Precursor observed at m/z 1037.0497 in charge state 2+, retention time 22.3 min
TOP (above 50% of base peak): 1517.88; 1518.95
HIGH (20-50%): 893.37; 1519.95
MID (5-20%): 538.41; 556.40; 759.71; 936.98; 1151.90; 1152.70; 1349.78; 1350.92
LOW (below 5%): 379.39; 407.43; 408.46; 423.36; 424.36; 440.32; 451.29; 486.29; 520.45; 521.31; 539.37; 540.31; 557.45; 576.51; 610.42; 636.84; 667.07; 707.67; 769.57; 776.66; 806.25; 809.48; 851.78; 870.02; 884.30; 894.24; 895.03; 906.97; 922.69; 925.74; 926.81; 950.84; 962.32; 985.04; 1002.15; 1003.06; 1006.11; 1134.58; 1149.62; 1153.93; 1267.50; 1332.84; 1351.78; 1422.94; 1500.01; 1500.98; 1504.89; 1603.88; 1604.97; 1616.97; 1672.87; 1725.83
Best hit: NSSPAVPAPTPEGVQAVNTTK[+8.0142], high, 90%
Monoisotopic mass: 2072.0629 Da | Error: +10.6 ppm | Bond coverage: 7 of 20 | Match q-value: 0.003 | Protein match: Treacle protein (Tcof1, O08784) | Position in protein: 851-871 | Species: Mus musculus | Neutral mass: 2072.085 Da | Order not fixed by the main ion series: N1-S2, P4-V6, P7-A8, P9-T10, P11-E12, G13-V14, Q15-K21
What each peak is: 769.57 (y7+); 925.74 (y9+ +GV); 1151.90 (y11+ +PE); 576.51 (y11++); 1349.78 (y13+ +PT); 1517.88 (y15+ +PA); 759.71 (y15++); 893.37 (y18++ +PAV); 936.98 (y19++ +S); 556.40 (b6+); 922.69 (b10+); 1332.84 (y13-NH3+); 1500.98 (y15-NH3+); 884.30 (y18-H2O++); 538.41 (b6-H2O+); 557.45 (b6+ M+1); 926.81 (y9+ M+1); 1350.92 (y13+ M+1); 1518.95 (y15+ M+1)

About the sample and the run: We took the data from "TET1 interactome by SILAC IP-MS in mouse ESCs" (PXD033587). Organism(s): Mus musculus. The study asks whether TET1 has catalytic activity-independent functions at bivalent genes in mouse embryonic stem cells by mapping its protein interactome. FLAG-tagged TET1 immunoprecipitates were compared with empty-vector immunoprecipitates by SILAC, in two label-swapped biological replicates. Experimental condition: material: embryonic stem cells; silac mix: empty vector IP (light) vs Tet1 FLAG IP (heavy). Protein digestion was performed with trypsin. Mass spectrometer LTQ Orbitrap Velos, fragmentation CID. Fragment m/z values are accurate only to about 0.5.